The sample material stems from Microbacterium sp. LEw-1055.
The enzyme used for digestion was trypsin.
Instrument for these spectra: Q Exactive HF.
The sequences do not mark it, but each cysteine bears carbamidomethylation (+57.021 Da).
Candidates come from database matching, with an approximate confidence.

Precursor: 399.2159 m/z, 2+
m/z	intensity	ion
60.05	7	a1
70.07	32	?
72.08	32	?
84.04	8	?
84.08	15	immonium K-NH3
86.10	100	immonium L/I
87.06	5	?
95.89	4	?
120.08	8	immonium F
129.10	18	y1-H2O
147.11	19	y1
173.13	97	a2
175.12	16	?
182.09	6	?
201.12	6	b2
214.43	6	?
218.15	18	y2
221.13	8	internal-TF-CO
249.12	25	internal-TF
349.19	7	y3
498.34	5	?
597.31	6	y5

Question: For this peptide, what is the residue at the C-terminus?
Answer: K, that is, lysine.

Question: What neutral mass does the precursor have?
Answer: 796.417 Da, from (m/z − 1.00728) × 2.

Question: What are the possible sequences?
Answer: SLTFMAK
Confidence: 99%

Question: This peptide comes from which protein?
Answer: Glutamine synthetase (DC432_07470, A0A2T7WJS7, Microbacterium testaceum), residues 245 to 251; number of other genes with the same peptide: 7.

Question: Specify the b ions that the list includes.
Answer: b2.

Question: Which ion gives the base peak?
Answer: m/z 86.10 represents immonium L/I, namely the immonium ion of leucine or isoleucine.

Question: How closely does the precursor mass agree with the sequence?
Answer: The theoretical value, m/z 399.2149, yields a relative error of +2.4 ppm.